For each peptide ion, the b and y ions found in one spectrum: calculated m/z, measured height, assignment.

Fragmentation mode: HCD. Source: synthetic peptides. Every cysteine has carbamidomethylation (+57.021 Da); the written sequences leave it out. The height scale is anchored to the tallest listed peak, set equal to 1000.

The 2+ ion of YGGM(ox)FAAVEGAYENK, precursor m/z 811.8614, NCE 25
	[147.1128]=60 "y1"
	[221.0921]=30 "b2"
	[261.1557]=240 "y2"
	[278.1135]=140 "b3"
	[390.1983]=140 "y3"
	[425.1489]=330 "b4"
	[553.2617]=260 "y4"
	[572.2173]=200 "b5"
	[624.2988]=80 "y5"
	[643.2545]=290 "b6"
	[673.3083]=50 "y12(2+)"
	[681.3203]=480 "y6"
	[701.8190]=80 "y13(2+)"
	[714.2916]=270 "b7"
	[730.3297]=60 "y14(2+)"
	[810.3629]=770 "y7"
	[813.3600]=230 "b8"
	[909.4312]=710 "y8"
	[942.4026]=150 "b9"
	[980.4683]=1000 "y9"
	[999.4241]=20 "b10"
	[1051.5055]=710 "y10"
	[1070.4612]=100 "b11"
	[1198.5739]=460 "y11"
	[1233.5245]=50 "b12"
	[1362.5671]=60 "b13"
	[1402.6307]=20 "y13"
	[1459.6522]=50 "y14"

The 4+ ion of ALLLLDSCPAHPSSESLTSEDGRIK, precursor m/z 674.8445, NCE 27
	[147.1128]=27 "y1"
	[185.1284]=333 "b2"
	[298.2125]=507 "b3"
	[402.7141]=40 "y7(2+)"
	[411.2966]=173 "b4"
	[453.2380]=27 "y8(2+)"
	[473.3195]=40 "y4"
	[524.3807]=27 "b5"
	[553.2960]=27 "y10(2+)"
	[588.3464]=40 "y5"
	[657.6461]=93 "y18(3+)"
	[661.3333]=27 "y12(2+)"
	[686.6567]=227 "y19(3+)"
	[717.3890]=40 "y6"
	[724.9990]=600 "y20(3+)"
	[753.3757]=173 "y14(2+)"
	[762.6937]=1000 "y21(3+)"
	[800.3884]=453 "y22(3+)"
	[804.4210]=93 "y7"
	[821.9052]=80 "y15(2+)"
	[838.0831]=200 "y23(3+)"
	[857.4238]=27 "y16(2+)"
	[905.4687]=107 "y8"
	[905.9501]=480 "y17(2+)"
	[946.9747]=40 "b18(2+)"
	[985.9655]=53 "y18(2+)"
	[1029.4814]=93 "y19(2+)"
	[1086.9950]=160 "y20(2+)"
	[1143.5370]=107 "y21(2+)"
	[1505.7441]=27 "y14"

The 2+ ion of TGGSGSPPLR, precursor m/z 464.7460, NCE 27
	[159.0764]=320 "b2"
	[175.1190]=60 "y1"
	[216.0979]=210 "b3"
	[303.1299]=90 "b4"
	[357.2007]=10 "y7(2+)"
	[360.1514]=30 "b5"
	[385.2558]=80 "y3"
	[385.7114]=10 "y8(2+)"
	[414.2221]=20 "y9(2+)"
	[447.1834]=40 "b6"
	[482.3085]=1000 "y4"
	[569.3406]=240 "y5"
	[626.3621]=520 "y6"
	[713.3940]=240 "y7"
	[770.4155]=370 "y8"
	[827.4370]=150 "y9"